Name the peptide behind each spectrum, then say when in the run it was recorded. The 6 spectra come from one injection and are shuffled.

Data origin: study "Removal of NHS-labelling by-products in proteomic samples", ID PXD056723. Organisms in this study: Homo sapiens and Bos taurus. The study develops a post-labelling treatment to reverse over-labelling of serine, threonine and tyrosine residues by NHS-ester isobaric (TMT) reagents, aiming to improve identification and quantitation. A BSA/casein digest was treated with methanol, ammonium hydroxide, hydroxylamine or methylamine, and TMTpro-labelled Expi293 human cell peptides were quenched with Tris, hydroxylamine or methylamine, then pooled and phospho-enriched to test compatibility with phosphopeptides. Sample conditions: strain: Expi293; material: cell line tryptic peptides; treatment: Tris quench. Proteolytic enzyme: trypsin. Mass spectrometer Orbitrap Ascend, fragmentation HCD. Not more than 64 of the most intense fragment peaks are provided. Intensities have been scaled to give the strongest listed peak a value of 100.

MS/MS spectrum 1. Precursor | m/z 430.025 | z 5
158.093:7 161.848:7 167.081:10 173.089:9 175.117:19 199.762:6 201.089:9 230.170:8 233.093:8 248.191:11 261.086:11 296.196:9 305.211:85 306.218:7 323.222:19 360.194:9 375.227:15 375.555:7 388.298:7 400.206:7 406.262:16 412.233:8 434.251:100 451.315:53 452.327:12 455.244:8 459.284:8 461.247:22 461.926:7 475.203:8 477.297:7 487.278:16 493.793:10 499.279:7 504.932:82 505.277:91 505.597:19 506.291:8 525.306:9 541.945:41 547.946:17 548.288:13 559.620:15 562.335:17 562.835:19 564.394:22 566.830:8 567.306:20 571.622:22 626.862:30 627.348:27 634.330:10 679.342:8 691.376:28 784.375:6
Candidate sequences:
1. (tmtpro)-EAEMEEHREHIK(tmtpro) [confident]
Marked peaks: 451.315 -> y1; 564.394 -> y2; 493.793 -> y5 2+; 562.335 -> y6 2+; 375.227 -> y6 3+; 626.862 -> y7 2+; 691.376 -> y8 2+; 461.247 -> y8 3+; 504.932 -> y9 3+; 547.946 -> y10 3+; 571.622 -> y11 3+; 434.251 -> b1; 634.330 -> b3; 487.278 -> b2-H2O; 406.262 -> a1; 477.297 -> a2; 233.093 -> EM-CO internal; 261.086 -> EM internal; 305.211 -> tag ion; 562.835 -> y6 2+ 13C
RT: 29.6 min

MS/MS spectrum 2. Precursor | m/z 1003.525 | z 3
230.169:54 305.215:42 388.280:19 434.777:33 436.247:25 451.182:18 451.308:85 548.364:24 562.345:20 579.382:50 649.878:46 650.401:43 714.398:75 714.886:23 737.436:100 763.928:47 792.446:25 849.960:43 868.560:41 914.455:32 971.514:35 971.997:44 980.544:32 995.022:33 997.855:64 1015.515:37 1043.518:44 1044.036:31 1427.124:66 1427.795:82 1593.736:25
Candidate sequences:
1. (tmtpro)-MK(tmtpro)PWFEVGDENSGWSAQK(tmtpro) [confident]
Marked peaks: 579.382 -> y2; 650.401 -> y3; 737.436 -> y4; 980.544 -> y6; 436.247 -> b1; 868.560 -> b2; 434.777 -> b2 2+; 649.878 -> b5 2+; 1427.795 -> b6; 714.398 -> b6 2+; 763.928 -> b7 2+; 792.446 -> b8 2+; 849.960 -> b9 2+; 971.514 -> b11 2+; 1043.518 -> b13 2+; 562.345 -> y2-NH3; 997.855 -> prec-NH3 3+; 305.215 -> tag ion
RT: 67.0 min

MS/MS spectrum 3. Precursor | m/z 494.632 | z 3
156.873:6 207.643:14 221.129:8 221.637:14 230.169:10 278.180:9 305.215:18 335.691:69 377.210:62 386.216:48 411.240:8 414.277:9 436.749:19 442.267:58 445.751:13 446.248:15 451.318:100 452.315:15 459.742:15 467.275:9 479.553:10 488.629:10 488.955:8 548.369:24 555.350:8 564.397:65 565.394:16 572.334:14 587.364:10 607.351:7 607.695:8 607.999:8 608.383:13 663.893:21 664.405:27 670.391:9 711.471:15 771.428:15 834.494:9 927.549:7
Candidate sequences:
1. (tmtpro)-HLDTFLK(tmtpro) [confident]
Marked peaks: 451.318 -> y1; 564.397 -> y2; 711.471 -> y3; 927.549 -> y5; 442.267 -> b1; 221.637 -> b1 2+; 555.350 -> b2; 278.180 -> b2 2+; 670.391 -> b3; 335.691 -> b3 2+; 771.428 -> b4; 386.216 -> b4 2+; 459.742 -> b5 2+; 377.210 -> b4-H2O 2+; 414.277 -> a1; 488.629 -> prec-H2O 3+; 488.955 -> prec-NH3 3+
RT: 52.8 min

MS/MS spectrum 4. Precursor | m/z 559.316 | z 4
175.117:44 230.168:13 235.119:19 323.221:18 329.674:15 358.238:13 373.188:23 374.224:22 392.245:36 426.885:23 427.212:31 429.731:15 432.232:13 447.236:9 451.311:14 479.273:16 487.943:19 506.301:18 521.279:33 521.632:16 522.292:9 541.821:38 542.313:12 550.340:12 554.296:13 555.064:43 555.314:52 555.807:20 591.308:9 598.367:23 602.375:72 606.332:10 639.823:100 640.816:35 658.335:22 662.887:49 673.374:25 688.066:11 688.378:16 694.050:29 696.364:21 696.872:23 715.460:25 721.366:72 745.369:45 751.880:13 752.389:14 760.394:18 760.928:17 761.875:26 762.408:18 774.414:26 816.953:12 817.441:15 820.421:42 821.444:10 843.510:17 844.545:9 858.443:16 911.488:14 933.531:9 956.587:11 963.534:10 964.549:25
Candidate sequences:
1. (tmtpro)-SPLLQLPHIEEDNLRR [confident]
Marked peaks: 175.117 -> y1; 673.374 -> y5; 591.308 -> y9 2+; 639.823 -> y10 2+; 426.885 -> y10 3+; 696.364 -> y11 2+; 760.394 -> y12 2+; 392.245 -> b1; 602.375 -> b3; 715.460 -> b4; 843.510 -> b5; 956.587 -> b6; 751.880 -> y12-NH3 2+; 555.064 -> prec-NH3 4+; 555.314 -> prec-NH3 4+ 13C; 696.872 -> y11 2+ 13C; 752.389 -> y12-NH3 2+ 13C
Probably mixed in: (tmtpro)-SVDDVLSHFAQR (3+, m/z 559.96): 521.279 -> y4; 606.332 -> b3; 658.335 -> y5; 721.366 -> b4; 745.369 -> y6; 858.443 -> y7
RT: 61.1 min

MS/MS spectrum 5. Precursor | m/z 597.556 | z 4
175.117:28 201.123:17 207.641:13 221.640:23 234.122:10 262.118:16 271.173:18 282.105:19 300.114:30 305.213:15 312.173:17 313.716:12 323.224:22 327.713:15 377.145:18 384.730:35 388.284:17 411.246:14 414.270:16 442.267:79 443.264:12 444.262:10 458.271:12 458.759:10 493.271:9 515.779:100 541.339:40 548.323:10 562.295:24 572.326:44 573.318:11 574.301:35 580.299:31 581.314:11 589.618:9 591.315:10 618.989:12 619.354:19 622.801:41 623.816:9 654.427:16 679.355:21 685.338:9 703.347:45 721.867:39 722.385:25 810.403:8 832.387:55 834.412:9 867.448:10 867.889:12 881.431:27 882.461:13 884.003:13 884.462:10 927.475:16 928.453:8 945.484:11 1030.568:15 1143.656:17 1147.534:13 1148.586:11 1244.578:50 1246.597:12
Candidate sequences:
1. (tmtpro)-HVINFDLPSDIEEYVHR [confident]
Marked peaks: 175.117 -> y1; 312.173 -> y2; 411.246 -> y3; 574.301 -> y4; 703.347 -> y5; 832.387 -> y6; 945.484 -> y7; 1147.534 -> y9; 1244.578 -> y10; 622.801 -> y10 2+; 810.403 -> y13 2+; 442.267 -> b1; 221.640 -> b1 2+; 541.339 -> b2; 271.173 -> b2 2+; 654.427 -> b3; 327.713 -> b3 2+; 458.271 -> b5 2+; 1030.568 -> b6; 515.779 -> b6 2+; 1143.656 -> b7; 572.326 -> b7 2+; 685.338 -> y5-H2O; 927.475 -> y7-H2O; 928.453 -> y7-NH3; 414.270 -> a1; 234.122 -> NF-CO internal; 262.118 -> NF internal; 377.145 -> NFD internal; 305.213 -> tag ion
RT: 70.6 min

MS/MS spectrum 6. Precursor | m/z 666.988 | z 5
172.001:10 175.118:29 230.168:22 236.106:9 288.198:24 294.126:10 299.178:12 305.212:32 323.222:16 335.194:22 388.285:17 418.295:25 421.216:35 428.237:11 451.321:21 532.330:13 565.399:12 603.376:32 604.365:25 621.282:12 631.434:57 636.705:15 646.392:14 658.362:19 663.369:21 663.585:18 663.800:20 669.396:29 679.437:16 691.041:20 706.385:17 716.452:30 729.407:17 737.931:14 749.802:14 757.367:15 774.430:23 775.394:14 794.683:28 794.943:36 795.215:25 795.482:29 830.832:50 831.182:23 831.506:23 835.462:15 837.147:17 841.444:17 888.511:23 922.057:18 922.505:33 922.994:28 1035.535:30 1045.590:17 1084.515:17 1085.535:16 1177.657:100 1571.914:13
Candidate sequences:
1. (tmtpro)-IANLLK(tmtpro)PDK(tmtpro)EIVQDGDHMIIR [confident]
Marked peaks: 175.118 -> y1; 288.198 -> y2; 532.330 -> y4; 669.396 -> y5; 335.194 -> y5 2+; 841.444 -> y7; 421.216 -> y7 2+; 1084.515 -> y9; 658.362 -> y14 3+; 1035.535 -> y15 2+; 418.295 -> b1; 603.376 -> b3; 716.452 -> b4; 631.434 -> b6 2+; 749.802 -> b12 3+; 830.832 -> b14 3+; 663.585 -> prec-NH3 5+; 774.430 -> PDK(tmtpro)E internal; 305.212 -> tag ion
RT: 67.6 min